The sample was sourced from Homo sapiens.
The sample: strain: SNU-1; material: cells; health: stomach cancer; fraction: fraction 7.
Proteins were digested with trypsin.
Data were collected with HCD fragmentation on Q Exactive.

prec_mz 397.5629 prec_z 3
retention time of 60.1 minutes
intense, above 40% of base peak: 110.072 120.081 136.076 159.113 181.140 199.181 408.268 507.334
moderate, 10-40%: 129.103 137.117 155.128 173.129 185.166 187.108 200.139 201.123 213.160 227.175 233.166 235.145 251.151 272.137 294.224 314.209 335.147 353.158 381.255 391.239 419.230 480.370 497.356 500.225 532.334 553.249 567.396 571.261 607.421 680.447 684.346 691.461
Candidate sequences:
#1 TNHFAIVNLR(+6) (99%)
Chemical formula: C47[13C]6H85N17O14
Error: +0.5 ppm
Share of listed intensity explained: 54%
Backbone bonds with an ion: 7 of 9
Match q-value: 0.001
Taxon: Homo sapiens
Assignments: H immonium at 110.072 | F immonium at 120.081 | y1 at 181.140 | int IV-CO at 185.166 | int IV at 213.160 | y2 at 294.224 | b3-H2O at 335.147 | b3 at 353.158 | y3-NH3 at 391.239 | y3 at 408.268 | b4 at 500.225 | y4 at 507.334 | b5-H2O at 553.249 | b5 at 571.261 | b6 at 684.346 | y6 at 691.461